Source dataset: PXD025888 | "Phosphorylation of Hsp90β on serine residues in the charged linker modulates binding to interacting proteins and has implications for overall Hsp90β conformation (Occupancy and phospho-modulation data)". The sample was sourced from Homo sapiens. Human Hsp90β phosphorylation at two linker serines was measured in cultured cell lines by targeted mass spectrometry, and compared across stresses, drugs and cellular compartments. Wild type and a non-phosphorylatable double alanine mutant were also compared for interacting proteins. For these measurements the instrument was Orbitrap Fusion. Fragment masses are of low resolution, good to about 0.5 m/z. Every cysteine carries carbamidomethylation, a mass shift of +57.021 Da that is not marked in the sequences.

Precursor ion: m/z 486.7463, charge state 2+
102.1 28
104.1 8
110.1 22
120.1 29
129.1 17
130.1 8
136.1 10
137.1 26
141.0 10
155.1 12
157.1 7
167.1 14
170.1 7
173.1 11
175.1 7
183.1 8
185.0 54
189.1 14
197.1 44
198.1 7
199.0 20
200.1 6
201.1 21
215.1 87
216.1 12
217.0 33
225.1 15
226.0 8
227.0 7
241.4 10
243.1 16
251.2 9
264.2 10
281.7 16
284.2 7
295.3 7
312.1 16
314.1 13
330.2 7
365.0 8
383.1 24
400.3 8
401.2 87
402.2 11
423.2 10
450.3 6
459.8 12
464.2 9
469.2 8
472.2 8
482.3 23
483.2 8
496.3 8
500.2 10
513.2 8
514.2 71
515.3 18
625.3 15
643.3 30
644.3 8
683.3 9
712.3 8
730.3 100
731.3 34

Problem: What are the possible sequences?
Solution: {"ELSEISER[Label:13C(6)15N(4)]": "confident"}

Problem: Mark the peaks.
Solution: 730.3 [y6]; 401.2 [y3]; 215.1 [a2]; 514.2 [y4]; 185.0 [y1]; 731.3 [y6 M+1]; 643.3 [y5]; 102.1 [a1]; 383.1 [y3-18]; 515.3 [y4 M+1]; 243.1 [b2]; 312.1 [b3-18]; 225.1 [b2-18]; 625.3 [y5-18]; 167.1 [y1-18]; 314.1 [y2]; 402.2 [y3 M+1]; 712.3 [y6-18]; 644.3 [y5 M+1]; 330.2 [b3]

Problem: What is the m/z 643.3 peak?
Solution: m/z 643.3 is y5: the last 5 residues (EISER), charge 1+.

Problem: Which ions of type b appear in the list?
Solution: b2 and b3.

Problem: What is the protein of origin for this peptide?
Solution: Kanadaptin (SLC4A1AP, Q9BWU0), residues 458 to 465.

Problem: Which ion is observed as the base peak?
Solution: At m/z 730.3 the ion is y6, which denotes the last 6 residues (SEISER), charge 1+.